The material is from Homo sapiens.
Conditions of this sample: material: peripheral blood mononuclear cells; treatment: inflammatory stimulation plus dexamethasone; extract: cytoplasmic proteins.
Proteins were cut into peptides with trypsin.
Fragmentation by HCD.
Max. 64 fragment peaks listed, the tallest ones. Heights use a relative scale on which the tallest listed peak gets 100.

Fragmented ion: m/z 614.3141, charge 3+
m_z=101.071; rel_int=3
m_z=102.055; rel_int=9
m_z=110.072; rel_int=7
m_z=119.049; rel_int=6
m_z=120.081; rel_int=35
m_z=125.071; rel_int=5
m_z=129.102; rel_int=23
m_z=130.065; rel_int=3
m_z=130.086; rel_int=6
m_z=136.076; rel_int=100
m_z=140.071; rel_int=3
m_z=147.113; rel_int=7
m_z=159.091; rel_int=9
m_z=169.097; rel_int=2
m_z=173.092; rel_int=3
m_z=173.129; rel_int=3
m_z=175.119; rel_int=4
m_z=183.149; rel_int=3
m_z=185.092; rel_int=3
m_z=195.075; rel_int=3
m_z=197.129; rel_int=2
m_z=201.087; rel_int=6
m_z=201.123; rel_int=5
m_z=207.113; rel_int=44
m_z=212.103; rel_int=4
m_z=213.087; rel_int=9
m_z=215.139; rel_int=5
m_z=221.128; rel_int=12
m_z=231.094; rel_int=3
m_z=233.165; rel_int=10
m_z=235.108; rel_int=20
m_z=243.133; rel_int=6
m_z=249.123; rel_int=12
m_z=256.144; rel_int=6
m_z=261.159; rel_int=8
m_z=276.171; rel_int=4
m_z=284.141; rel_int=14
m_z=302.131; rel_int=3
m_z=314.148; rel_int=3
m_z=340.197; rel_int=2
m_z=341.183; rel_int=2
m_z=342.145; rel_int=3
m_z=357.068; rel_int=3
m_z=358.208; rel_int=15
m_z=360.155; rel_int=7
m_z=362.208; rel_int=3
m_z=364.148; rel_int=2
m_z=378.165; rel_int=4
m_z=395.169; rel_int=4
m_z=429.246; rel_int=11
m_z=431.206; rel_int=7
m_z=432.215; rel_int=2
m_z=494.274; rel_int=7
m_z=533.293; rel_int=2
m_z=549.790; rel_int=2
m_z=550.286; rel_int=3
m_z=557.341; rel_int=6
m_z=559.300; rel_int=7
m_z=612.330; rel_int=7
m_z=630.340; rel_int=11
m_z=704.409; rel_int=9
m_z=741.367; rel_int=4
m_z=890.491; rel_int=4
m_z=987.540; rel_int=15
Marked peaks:
147.113: y_1+ +K
261.159: y_2+ +N
358.208: y_3+ +P
429.246: y_4+ +A
557.341: y_5+ +K
704.409: y_6+ +F
890.491: y_7+ +W
987.540: y_8+ +P
494.274: y_8++
235.108: b_2+ +YA
364.148: b_3+ +E
129.102: y_1-H2O+
130.086: y_1-NH3+
340.197: y_3-H2O+
341.183: y_3-NH3+
549.790: y_9-H2O++
550.286: y_9-NH3++
207.113: a_2+
169.097: int. AP
173.092: int. AE-CO
201.087: int. AE
212.103: int. PN
215.139: int. LE-CO
221.128: int. TF-CO
243.133: int. LE
249.123: int. TF
256.144: int. PW-CO
276.171: int. FK
284.141: int. PW
360.155: int. ETF-H2O
362.208: int. TFL
378.165: int. ETF
431.206: int. PWF
559.300: int. PWFK
630.340: int. PWFKA
102.055: immonium E
120.081: immonium F
136.076: immonium Y
159.091: immonium W
Peptide: YAETFLEPWFKAPNK
Conf.: 0.99
Modifications: none | Chemical formula: C90H125N19O23 | Calculated monoisotopic mass: 1839.9196 Da | Precursor error: +0.5 ppm | Bonds covered: 10 of 14 | Protein: THUMP domain-containing protein 1 (THUMPD1, Q9NXG2) | Residues: 179-193 | Organism: Homo sapiens | Observed mass: 1839.920 Da